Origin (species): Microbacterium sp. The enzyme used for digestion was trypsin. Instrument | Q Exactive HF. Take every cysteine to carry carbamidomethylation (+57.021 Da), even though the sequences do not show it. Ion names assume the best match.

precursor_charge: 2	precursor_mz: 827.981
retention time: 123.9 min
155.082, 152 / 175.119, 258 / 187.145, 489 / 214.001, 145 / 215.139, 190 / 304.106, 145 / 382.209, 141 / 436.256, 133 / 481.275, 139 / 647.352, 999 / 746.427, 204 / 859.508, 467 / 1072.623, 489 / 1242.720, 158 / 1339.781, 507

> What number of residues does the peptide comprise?
Residues: 15.

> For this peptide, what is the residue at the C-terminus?
R = arginine.

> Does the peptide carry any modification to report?
Nope.

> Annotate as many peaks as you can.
{"647.352": "y5", "1339.781": "y12", "187.145": "a2", "1072.623": "y9", "859.508": "y7", "175.119": "y1", "746.427": "y6", "215.139": "b2", "1242.720": "y11", "155.082": "PG internal", "382.209": "PGLN internal", "481.275": "PGLNV internal"}

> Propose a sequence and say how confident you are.
* TLTPGLNVLVPFIDR | secure

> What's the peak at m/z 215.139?
For m/z 215.139, the assignment is b2: the first 2 residues (TL), charge 1+.

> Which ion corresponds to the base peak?
m/z: 647.352 | Ion: y5 | Description: the last 5 residues (PFIDR), charge 1+

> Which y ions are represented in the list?
y1, y5, y6, y7, y9, y11 and y12.

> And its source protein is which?
SPFH/Band 7/PHB domain protein (NMQ05_09130, A0ACD4BBE4, Microbacterium maritypicum), residues 51 to 65; the same sequence is also encoded elsewhere (other genes: 1).